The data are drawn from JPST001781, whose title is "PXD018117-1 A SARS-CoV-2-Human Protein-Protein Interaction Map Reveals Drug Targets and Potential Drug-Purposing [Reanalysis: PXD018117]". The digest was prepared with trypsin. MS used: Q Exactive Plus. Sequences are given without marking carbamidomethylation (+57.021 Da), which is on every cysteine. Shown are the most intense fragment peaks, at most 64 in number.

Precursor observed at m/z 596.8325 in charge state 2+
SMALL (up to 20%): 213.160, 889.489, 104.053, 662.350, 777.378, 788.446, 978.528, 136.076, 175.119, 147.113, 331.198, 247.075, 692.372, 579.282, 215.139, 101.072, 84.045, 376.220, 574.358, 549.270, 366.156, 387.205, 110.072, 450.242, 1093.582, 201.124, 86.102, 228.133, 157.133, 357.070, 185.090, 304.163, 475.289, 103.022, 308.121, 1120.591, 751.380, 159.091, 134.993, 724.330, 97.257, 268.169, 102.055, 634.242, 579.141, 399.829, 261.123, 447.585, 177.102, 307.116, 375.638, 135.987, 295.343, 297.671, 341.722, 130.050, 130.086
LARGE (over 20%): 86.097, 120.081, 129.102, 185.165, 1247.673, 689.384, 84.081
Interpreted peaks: 147.11 (y1 +K), 376.22 (y3 +TQ), 475.29 (y4 +V), 574.36 (y5 +V), 689.38 (y6 +D), 788.45 (y7 +V), 889.49 (y8 +T), 1093.58 (y10 +GF), 304.16 (b3 +VGF), 130.09 (y1-NH3), 387.21 (b4-H2O), 129.10 (a2), 84.05 (imm Q-NH3), 84.08 (imm K-NH3), 101.07 (imm Q), 120.08 (imm F)
Top hit: VGFTVDVVTQK (confidence 99%)
Modified residues: none | Molecular formula: C54H89N13O17 | Precursor mass error: +0.4 ppm | Bonds covered: 8 of 10 | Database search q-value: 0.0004 | Stretches of unproven order: G2-F3, T9-Q10